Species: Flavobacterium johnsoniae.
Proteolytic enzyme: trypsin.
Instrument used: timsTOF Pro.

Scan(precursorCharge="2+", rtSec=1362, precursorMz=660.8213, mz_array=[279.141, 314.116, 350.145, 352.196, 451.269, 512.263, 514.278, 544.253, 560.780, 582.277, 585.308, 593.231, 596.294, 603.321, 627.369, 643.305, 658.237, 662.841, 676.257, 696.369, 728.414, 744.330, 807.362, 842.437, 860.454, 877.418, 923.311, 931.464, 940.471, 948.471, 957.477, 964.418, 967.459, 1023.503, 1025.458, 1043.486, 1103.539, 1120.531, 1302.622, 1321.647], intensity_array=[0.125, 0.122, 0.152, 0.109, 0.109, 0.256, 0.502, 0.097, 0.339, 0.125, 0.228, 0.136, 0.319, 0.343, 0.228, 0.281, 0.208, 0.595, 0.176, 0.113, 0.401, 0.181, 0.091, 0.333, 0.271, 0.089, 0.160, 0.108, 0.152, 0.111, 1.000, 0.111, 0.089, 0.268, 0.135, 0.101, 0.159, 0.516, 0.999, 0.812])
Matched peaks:
y4	514.278
y5	627.369
y6	728.414
y8	957.477
y9	1120.531
y9++	560.780
y10++	596.294
b5	593.231
b7	807.362
b9	1043.486
y8-NH3	940.471
y9-NH3	1103.539
b6-H2O	676.257
b9-H2O	1025.458
internal TIHV	451.269
Rank 1: EAYDNTIHVMK
Probability correct: 0.99
Other candidates: -
Mods: none | Formula: C57H89N15O19S | Intensity explained: 41% | Neutral mass: 1319.628 Da | Residues the ladder does not order: D4-N5, H8-V9, M10-K11